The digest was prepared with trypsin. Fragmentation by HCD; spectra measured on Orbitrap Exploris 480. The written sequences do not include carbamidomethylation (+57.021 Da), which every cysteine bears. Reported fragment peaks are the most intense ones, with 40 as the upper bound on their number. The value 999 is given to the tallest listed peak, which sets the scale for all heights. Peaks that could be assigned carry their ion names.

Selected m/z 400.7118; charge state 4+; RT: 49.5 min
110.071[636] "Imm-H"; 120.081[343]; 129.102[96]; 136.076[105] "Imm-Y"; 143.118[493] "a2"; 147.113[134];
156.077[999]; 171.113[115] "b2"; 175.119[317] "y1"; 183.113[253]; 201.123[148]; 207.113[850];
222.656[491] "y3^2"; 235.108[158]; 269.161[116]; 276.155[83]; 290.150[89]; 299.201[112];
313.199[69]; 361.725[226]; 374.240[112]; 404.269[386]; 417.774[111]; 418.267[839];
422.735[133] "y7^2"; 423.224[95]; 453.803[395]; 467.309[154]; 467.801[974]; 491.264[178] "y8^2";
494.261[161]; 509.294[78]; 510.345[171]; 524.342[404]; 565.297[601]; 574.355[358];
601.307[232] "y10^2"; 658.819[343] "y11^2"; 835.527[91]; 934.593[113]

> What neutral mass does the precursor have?
With 1.00728 as the proton mass, (m/z − 1.00728) × 4 = 1598.818 Da.

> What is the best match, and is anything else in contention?
AVIDGYHVEGDLRR 99%